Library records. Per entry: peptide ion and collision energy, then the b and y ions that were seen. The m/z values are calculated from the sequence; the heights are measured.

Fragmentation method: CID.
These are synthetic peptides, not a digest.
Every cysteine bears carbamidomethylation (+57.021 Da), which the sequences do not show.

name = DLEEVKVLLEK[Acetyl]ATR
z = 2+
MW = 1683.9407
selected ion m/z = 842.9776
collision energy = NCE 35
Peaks
276.17 2 y2
347.20 6 y3
358.16 11 b3
436.76 1 y7 2+
486.30 1 y8 2+
487.20 26 b4
517.31 27 y4
550.35 9 y9 2+
586.27 22 b5
599.88 13 y10 2+
646.35 37 y5
664.40 10 y11 2+
714.37 5 b6
728.92 12 y12 2+
759.44 52 y6
785.46 45 y13 2+
813.44 36 b7
872.52 100 y7
926.52 19 b8
971.59 96 y8
1039.60 12 b9
1099.68 81 y9
1168.65 8 b10
1198.75 19 y10
1327.79 5 y11
1338.75 4 b11
1409.79 5 b12
1456.84 1 y12
1510.84 3 b13

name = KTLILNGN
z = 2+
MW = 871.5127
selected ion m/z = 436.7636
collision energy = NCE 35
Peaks
133.06 5 y1
190.08 12 y2
228.66 5 b4 2+
230.15 8 b2
285.20 9 b5 2+
304.13 31 y3
342.23 5 b6 2+
343.23 16 b3
370.74 16 b7 2+
417.21 62 y4
456.32 100 b4
530.29 21 y5
569.40 64 b5
643.38 5 y6
683.45 19 b6
740.47 75 b7
744.43 1 y7

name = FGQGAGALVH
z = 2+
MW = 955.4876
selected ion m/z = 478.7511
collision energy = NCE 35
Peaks
156.08 11 y1
205.10 13 b2
255.15 9 y2
284.17 2 y6 2+
333.16 31 b3
368.23 81 y3
376.71 42 y8 2+
390.18 14 b4
405.22 50 y9 2+
439.27 11 y4
461.21 37 b5
496.29 69 y5
518.24 2 b6
567.32 23 y6
589.27 4 b7
624.35 100 y7
702.36 2 b8
752.40 5 y8
801.43 6 b9
809.43 24 y9

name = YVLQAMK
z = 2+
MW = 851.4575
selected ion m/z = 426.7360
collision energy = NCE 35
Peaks
147.11 2 y1
263.14 32 b2
278.15 2 y2
349.19 3 y3
376.22 3 b3
477.25 6 y4
575.32 2 b5
590.33 100 y5
689.40 4 y6
706.36 3 b6

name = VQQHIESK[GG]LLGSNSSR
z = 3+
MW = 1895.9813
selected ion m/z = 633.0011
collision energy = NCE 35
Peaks
228.13 3 b2
262.15 2 y2
349.18 2 y3
356.19 4 b3
360.69 2 y7 2+
417.23 5 y8 2+
463.23 6 y4
493.25 4 b4
532.78 11 b8 2+
538.30 6 y9 2+
550.26 17 y5
581.81 4 y10 2+
589.32 44 b9 2+
606.34 26 b5
607.28 100 y6
645.86 35 b10 2+
646.33 20 y11 2+
674.37 10 b11 2+
702.88 8 y12 2+
717.89 5 b12 2+
720.36 35 y7
735.38 14 b6
771.41 6 y13 2+
774.91 4 b13 2+
818.43 17 b14 2+
822.41 6 b7
833.45 10 y8
835.43 11 y14 2+
861.94 2 b15 2+
1064.55 2 b8

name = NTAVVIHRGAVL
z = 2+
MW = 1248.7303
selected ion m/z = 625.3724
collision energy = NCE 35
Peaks
216.10 24 b2
231.17 2 y2
287.14 24 b3
326.70 1 y6 2+
359.23 2 y4
368.21 5 b7 2+
383.24 2 y7 2+
386.20 26 b4
432.77 4 y8 2+
446.26 6 b8 2+
474.77 7 b9 2+
482.31 12 y9 2+
485.27 16 b5
510.29 86 b10 2+
515.33 25 y5
517.83 34 y10 2+
559.83 100 b11 2+
568.35 19 y11 2+
598.36 12 b6
652.39 61 y6
735.41 14 b7
765.47 70 y7
864.54 97 y8
891.52 9 b8
963.61 30 y9
1019.57 4 b10
1034.65 11 y10

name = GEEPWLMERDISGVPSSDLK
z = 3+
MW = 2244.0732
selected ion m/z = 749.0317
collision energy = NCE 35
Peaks
260.20 2 y2
316.11 3 b3
323.67 4 y6 2+
373.21 2 y7 2+
445.23 1 y9 2+
462.26 1 y4
501.78 1 y10 2+
549.29 2 y5
559.29 3 y11 2+
564.76 4 b9 2+
599.25 4 b5
622.27 5 b10 2+
637.34 6 y12 2+
646.34 81 y6
678.82 57 b11 2+
701.86 12 y13 2+
712.33 9 b6
722.33 34 b12 2+
767.38 15 y14 2+
800.38 100 b14 2+
802.43 23 y8
823.92 8 y15 2+
843.37 8 b7
848.90 2 b15 2+
889.46 47 y9
892.42 3 b16 2+
916.96 7 y16 2+
935.94 1 b17 2+
965.49 75 y17 2+
972.41 4 b8
993.45 3 b18 2+
1002.55 3 y10
1030.01 15 y18 2+
1049.99 2 b19 2+
1117.57 1 y11
1128.51 1 b9
1243.54 2 b10
1356.63 1 b11
1599.75 2 b14

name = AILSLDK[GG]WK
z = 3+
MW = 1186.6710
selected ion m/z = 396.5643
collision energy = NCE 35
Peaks
185.13 10 b2
298.21 1 b3
333.19 1 y2
445.74 9 y6 2+
502.28 100 y7 2+
558.82 1 y8 2+

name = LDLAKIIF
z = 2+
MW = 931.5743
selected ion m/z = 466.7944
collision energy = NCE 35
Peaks
166.09 48 y1
229.12 49 b2
279.17 9 y2
342.20 18 b3
352.74 19 y6 2+
384.25 12 b7 2+
392.25 4 y3
410.25 1 y7 2+
413.24 10 b4
520.35 17 y4
541.33 3 b5
591.39 45 y5
654.42 14 b6
704.47 100 y6
767.50 99 b7
819.50 10 y7

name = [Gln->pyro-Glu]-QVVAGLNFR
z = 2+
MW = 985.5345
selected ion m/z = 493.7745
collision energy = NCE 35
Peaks
175.12 6 y1
211.11 1 b2
275.16 3 y4 2+
303.67 2 y5 2+
310.18 34 b3
322.19 20 y2
339.19 7 y6 2+
381.21 62 b4
388.72 57 y7 2+
436.23 100 y3
438.23 35 b5
549.31 18 y4
551.32 75 b6
606.34 69 y5
665.36 10 b7
677.37 43 y6
812.43 7 b8

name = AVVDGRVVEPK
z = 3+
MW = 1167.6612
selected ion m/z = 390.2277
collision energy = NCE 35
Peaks
171.11 9 b2
244.17 2 y2
385.21 1 b4
450.25 6 y8 2+
463.26 1 b9 2+
499.79 100 y9 2+
549.32 2 y10 2+

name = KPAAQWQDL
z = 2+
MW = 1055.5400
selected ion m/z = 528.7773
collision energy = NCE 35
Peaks
226.15 10 b2
247.13 49 y2
248.65 4 b5 2+
297.19 9 b3
341.69 4 b6 2+
368.23 30 b4
375.19 12 y3
405.72 11 b7 2+
463.23 94 b8 2+
496.29 47 b5
561.27 23 y4
682.37 42 b6
689.33 13 y5
760.36 5 y6
810.43 100 b7
831.40 5 y7
925.45 23 b8
928.45 1 y8

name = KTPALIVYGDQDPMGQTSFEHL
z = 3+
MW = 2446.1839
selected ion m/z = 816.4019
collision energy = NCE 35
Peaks
269.16 6 y2
312.71 2 b6 2+
316.66 2 y5 2+
327.20 2 b3
362.24 2 b7 2+
367.18 1 y6 2+
398.20 6 y3
443.77 2 b8 2+
472.28 3 b9 2+
511.32 15 b5
525.24 1 y9 2+
545.27 25 y4
573.77 100 y10 2+
593.83 3 b11 2+
624.41 42 b6
631.28 28 y11 2+
632.30 46 y5
651.34 45 b12 2+
695.31 22 y12 2+
699.87 12 b13 2+
723.48 54 b7
733.35 54 y6
752.82 13 y13 2+
765.39 31 b14 2+
781.33 41 y14 2+
793.90 28 b15 2+
857.93 29 b16 2+
861.41 12 y7
862.86 80 y15 2+
886.54 31 b8
908.45 15 b17 2+
912.40 75 y16 2+
918.43 65 y8
943.56 19 b9
951.97 19 b18 2+
968.94 26 y17 2+
1025.50 20 b19 2+
1049.47 13 y9
1058.59 17 b10
1061.00 3 y19 2+
1090.02 10 b20 2+
1109.53 39 y20 2+
1146.52 93 y10
1158.55 17 b21 2+
1160.05 18 y21 2+
1186.65 14 b11
1261.55 16 y11
1301.67 65 b12
1389.61 3 y12
1504.64 1 y13
1561.66 2 y14
1586.79 1 b15

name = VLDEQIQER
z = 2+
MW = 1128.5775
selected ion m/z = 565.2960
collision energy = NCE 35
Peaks
175.12 3 y1
213.16 16 b2
304.16 13 y2
328.19 10 b3
432.22 37 y3
457.23 7 b4
459.22 7 y7 2+
515.76 15 y8 2+
545.30 26 y4
585.29 10 b5
673.36 21 y5
698.37 16 b6
802.41 19 y6
826.43 8 b7
917.43 100 y7
955.47 5 b8
1030.52 4 y8